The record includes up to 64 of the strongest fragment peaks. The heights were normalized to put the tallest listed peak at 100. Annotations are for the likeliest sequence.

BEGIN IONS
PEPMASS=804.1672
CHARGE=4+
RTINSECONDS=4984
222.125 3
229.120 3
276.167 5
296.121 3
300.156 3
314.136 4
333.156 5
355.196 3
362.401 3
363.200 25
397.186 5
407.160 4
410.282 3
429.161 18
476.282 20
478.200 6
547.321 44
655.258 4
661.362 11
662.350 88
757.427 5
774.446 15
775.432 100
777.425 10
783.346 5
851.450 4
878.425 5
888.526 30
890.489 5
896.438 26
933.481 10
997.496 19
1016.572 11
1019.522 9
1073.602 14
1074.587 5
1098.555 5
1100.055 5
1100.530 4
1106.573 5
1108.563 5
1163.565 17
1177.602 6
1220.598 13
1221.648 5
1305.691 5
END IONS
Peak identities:
y2 276.17
y3 363.20
y4 476.28
y5 547.32
y6 662.35
y7 775.43
y8 888.53
y9 1016.57
y10 1073.60
b3 314.14
b4 429.16
b6 655.26
b7 783.35
b8 896.44
b10 1106.57
b11 1177.60
b12 1305.69
b16 2+ 851.45
b18 2+ 997.50
b21 2+ 1163.57
y7-H2O 757.43
b3-H2O 296.12
b8-H2O 878.43
internal-IN[Deamidated] 229.12
internal-IN[Deamidated]A 300.16
internal-FGQ 333.16
internal-PEK 355.20
internal-PNNA 397.19
Plausible peptides:
1. SPEDPEKLPIAKPNNAYEFGQIIN[Deamidated]ALSTR (prob. 0.98)
PTMs: deamidation on N24
Elemental formula: C143H225N37O47
Calculated mass: 3212.6354 Da
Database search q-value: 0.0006
Protein match: Sperm-associated antigen 1 (SPAG1, Q07617)

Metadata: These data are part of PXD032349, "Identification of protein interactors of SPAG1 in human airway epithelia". Source species: Homo sapiens. The proteins underwent trypsin digestion. Acquisition details: instrument Q Exactive HF, fragmentation HCD.